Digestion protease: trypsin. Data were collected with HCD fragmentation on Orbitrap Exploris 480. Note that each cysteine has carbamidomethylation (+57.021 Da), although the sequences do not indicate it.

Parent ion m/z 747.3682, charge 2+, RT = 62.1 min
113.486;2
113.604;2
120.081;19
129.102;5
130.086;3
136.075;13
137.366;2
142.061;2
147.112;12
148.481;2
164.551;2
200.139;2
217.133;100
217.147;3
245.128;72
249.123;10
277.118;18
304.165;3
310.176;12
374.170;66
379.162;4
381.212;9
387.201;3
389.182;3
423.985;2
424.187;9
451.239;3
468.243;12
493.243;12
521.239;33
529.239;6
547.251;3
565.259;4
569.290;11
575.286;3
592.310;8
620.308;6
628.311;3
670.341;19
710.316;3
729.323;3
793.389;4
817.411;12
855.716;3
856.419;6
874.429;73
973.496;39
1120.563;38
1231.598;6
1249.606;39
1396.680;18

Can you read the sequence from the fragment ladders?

The precursor appears at m/z 747.3682 with charge 2+; its neutral mass is 1492.722 Da.

The y series is read from the C-terminus and starts from water plus a proton (19.018):
y1 147.112: +128.094 = K
y2 310.176: +163.064 = Y
y3 381.212: +71.036 = A
y4 468.243: +87.031 = S
y5 569.290: +101.047 = T
y6 670.341: +101.051 = T
y7 817.411: +147.070 = F
y8 874.429: +57.018 = G
y9 973.496: +99.067 = V
y10 1120.563: +147.067 = F
y11 1249.606: +129.043 = E
y12 1396.680: +147.074 = F
What is left from the last y ion to MH+: 97.05 = P

Here is the b series, read from the N-terminus and starting from a proton (1.007):
b2 245.128: +244.121 = perhaps F + P, or L/I + M (order unknown)
b3 374.170: +129.042 = E
b4 521.239: +147.069 = F
b5 620.308: +99.069 = V

The assignment is PFEFVGFTTSAYK, and calculation gives its mass as 1492.724 Da.

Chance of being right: 99%
Interpreted peaks: {"a2": 217.133, "y8": 874.429, "b2": 245.128, "b3": 374.170, "y9": 973.496, "y11": 1249.606, "y10": 1120.563, "b4": 521.239, "F immonium": 120.081, "y6": 670.341, "y12": 1396.680, "internal-FE": 277.118, "Y immonium": 136.075, "a4": 493.243, "y4": 468.243, "y2": 310.176, "y7": 817.411, "y1": 147.112, "y5": 569.290, "internal-FT": 249.123, "y3": 381.212, "internal-FEF": 424.187, "a5": 592.310, "y11-H2O": 1231.598, "y8-H2O": 856.419, "b5": 620.308, "y1-H2O": 129.102, "internal-FVG": 304.165, "y1-NH3": 130.086}